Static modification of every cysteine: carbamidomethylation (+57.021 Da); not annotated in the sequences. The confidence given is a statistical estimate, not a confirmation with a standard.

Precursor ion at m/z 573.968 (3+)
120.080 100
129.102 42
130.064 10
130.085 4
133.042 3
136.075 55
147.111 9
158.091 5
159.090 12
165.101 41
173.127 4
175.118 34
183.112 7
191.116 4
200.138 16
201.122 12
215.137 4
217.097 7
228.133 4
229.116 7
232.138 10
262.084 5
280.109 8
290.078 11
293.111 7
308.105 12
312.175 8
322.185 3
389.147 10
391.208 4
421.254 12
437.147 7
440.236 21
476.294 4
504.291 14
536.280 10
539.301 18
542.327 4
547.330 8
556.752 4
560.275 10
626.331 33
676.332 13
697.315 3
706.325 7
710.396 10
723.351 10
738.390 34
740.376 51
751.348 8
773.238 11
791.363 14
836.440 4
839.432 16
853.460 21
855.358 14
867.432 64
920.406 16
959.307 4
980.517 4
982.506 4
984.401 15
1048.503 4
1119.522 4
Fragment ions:
175.12	y1
312.18	y2
440.24	y3
539.30	y4
626.33	y5
740.38	y6
853.46	y7
982.51	y8
391.21	b3
504.29	b4
738.39	b6
867.43	b7
980.52	b8
158.09	y1-NH3
723.35	y6-NH3
836.44	y7-NH3
476.29	a4
710.40	a6
839.43	a7
200.14	int(LN-CO)
228.13	int(LN)
293.11	int(YE)
136.08	immonium Y
Interpretation: RAYIAYELNSVQHR [0.99]
Modified residues: none
Chemical formula: C76H118N24O22
Theoretical neutral mass: 1718.8853 Da
Explained intensity: 47%
Bonds covered: 10 of 13
Organism: Mus musculus
Observed mass: 1718.882 Da

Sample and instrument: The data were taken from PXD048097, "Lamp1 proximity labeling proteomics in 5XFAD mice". The sample derives from Mus musculus. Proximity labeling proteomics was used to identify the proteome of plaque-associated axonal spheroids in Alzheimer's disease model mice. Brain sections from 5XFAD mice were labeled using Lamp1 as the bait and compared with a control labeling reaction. The digestion used trypsin. MS instrument: Q Exactive | fragmentation: HCD.